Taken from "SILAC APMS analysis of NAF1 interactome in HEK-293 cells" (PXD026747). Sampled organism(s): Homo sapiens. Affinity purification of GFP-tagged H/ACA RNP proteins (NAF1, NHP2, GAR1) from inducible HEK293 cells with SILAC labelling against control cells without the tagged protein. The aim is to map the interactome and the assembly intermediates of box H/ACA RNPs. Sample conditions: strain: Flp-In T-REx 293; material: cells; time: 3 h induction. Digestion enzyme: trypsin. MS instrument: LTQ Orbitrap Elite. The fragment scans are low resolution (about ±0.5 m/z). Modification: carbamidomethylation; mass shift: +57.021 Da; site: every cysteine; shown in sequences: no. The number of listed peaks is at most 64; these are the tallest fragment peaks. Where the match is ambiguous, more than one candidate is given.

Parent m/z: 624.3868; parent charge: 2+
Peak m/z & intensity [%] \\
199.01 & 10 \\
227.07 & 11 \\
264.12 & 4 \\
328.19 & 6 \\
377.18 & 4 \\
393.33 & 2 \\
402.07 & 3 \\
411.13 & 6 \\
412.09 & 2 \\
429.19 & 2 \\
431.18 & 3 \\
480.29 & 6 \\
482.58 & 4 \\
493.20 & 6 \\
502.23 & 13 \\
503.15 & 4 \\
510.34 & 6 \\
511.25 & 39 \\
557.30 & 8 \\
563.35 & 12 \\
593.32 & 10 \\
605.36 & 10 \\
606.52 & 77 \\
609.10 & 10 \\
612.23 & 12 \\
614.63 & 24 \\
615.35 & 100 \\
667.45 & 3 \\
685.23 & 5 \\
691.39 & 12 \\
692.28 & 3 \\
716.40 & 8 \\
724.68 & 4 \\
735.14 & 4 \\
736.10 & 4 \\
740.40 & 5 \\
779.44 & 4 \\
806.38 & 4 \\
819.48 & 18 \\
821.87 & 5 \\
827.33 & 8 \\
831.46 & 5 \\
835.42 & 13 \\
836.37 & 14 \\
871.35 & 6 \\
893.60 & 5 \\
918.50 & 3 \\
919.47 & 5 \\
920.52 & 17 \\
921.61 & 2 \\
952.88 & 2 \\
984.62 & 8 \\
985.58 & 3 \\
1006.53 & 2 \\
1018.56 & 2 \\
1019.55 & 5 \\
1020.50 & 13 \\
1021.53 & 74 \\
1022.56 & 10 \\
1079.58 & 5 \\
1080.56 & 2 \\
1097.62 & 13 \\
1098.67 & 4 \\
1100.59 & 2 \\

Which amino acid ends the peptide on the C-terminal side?
Lysine (K).

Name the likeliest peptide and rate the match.
LITTQQWLIK(+4)
Conf.: 99%

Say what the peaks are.
264.12  y2
377.18  y3
563.35  y4
691.39  y5
819.48  y6
920.52  y7
1021.53  y8
511.25  y8(2+)
227.07  b2
328.19  b3
429.19  b4
557.30  b5
685.23  b6
871.35  b7
984.62  b8
1097.62  b9
502.23  y8-H2O(2+)
667.45  b6-H2O
1079.58  b9-H2O
199.01  a2
615.35  p-H2O(2+)
692.28  y5 isotope
921.61  y7 isotope
985.58  b8 isotope
1022.56  y8 isotope
1098.67  b9 isotope

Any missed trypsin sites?
Zero.

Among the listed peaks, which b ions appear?
b2, b3, b4, b5, b6, b7, b8 and b9.